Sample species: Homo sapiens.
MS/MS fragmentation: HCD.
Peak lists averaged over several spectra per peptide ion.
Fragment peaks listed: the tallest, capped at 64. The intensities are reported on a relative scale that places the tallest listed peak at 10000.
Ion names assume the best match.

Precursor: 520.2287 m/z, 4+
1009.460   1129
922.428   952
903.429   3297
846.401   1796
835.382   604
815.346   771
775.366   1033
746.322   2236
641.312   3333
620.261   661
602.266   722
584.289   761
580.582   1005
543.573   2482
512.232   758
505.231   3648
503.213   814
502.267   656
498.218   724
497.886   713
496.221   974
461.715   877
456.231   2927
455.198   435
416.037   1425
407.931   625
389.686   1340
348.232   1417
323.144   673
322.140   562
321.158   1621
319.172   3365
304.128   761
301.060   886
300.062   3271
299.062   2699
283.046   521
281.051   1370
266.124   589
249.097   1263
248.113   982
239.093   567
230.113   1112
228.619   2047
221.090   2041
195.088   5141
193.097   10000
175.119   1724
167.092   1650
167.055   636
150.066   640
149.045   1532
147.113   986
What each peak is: 175.119 (y1 +R), 319.172 (y3 +GS), 456.231 (y4 +H), 228.619 (y4++), 584.289 (y5 +Q), 641.312 (y6 +G), 321.158 (y6++), 389.686 (y7++ +H), 835.382 (y8 +G), 922.428 (y9 +S), 461.715 (y9++), 1009.460 (y10 +S), 505.231 (y10++), 602.266 (y12++ +GH), 746.322 (y16++), 497.886 (y16+++), 543.573 (y17+++ +H), 221.090 (b2 +GY), 322.140 (b3 +T), 496.221 (y10-H2O++), 304.128 (b3-H2O), 193.097 (a2), 167.092 (int. HG-CO), 195.088 (int. HG), 230.113 (int. TQ), 266.124 (int. QH), 323.144 (int. QHG), 498.218 (y16+++ iso1)
Possible sequences: {"GYTQHGSGSGHSSGHGQHGSR": 0.99}
Modified residues: none
Taxon: Homo sapiens
Order taken from the database: G1-Y2, G6-S9, G10-H11, G19-S20